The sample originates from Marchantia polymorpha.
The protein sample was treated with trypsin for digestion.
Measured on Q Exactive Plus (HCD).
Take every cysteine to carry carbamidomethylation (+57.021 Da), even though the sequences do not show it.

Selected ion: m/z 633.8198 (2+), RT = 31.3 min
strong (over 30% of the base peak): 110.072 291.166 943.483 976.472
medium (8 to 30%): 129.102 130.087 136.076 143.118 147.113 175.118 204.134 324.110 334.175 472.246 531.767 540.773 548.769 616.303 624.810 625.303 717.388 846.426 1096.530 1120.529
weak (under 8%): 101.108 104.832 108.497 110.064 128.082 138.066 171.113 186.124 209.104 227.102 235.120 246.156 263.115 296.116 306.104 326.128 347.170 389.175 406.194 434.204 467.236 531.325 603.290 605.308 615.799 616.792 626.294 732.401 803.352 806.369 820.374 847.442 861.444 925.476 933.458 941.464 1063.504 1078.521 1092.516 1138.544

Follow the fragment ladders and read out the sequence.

For the precursor at m/z 633.8198 in charge state 2+, the neutral mass is 1265.625 Da.

y-ion series, C-terminus onward, starting at 19.018 (water plus a proton):
y1 147.113: +128.095 = K
y2 204.134: +57.021 = G
y3 291.166: +87.032 = S
y4 406.194: +115.028 = D
y? 820.374: +414.180 = an unresolved gap
y? 933.458: +113.084 = L/I
y? 1096.530: +163.072 = Y
Delta mass, final y ion to intact peptide (MH+): 170.10 = perhaps A + V, or G + L/I (order unknown)

Reading from the N-terminal end, the b series starts at a proton (1.007):
b2 171.113: +170.106 = perhaps A + V, or G + L/I (order unknown)
b3 334.175: +163.062 = Y
b? 732.401: +398.226 = an unresolved gap
b? 861.444: +129.043 = E
b? 976.472: +115.028 = D
b? 1063.504: +87.032 = S
b? 1120.529: +57.025 = G
Between the last b ion and the whole peptide (MH+ - H2O): 128.09 = K

Joining the ladders at b 732.401 and y 820.374: 285.14 = perhaps E + R, or V + W (order unknown)

Reading, N- to C-terminus: [gap 170.106]YL[gap 285.14]EDSGK (unresolved stretches are given as masses). Read L as L or I.

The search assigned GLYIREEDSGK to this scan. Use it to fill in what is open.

170.106 = GL (calculated 170.106)
285.14 = RE (calculated 285.144)
Total: 1265.625 Da calculated, 1265.625 Da from the precursor.

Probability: 0.99
Explained peaks: 147.113 y1; 204.134 y2; 291.166 y3; 406.194 y4; 820.374 y7; 933.458 y8; 467.236 y8(2+); 1096.530 y9; 548.769 y9(2+); 605.308 y10(2+); 171.113 b2; 334.175 b3; 732.401 b6; 861.444 b7; 976.472 b8; 1063.504 b9; 1120.529 b10; 129.102 y1-H2O; 130.087 y1-NH3; 186.124 y2-H2O; 803.352 y7-NH3; 1078.521 y9-H2O; 143.118 a2; 624.810 parent-H2O(2+); 625.303 parent-NH3(2+); 101.108 imm. K; 136.076 imm. Y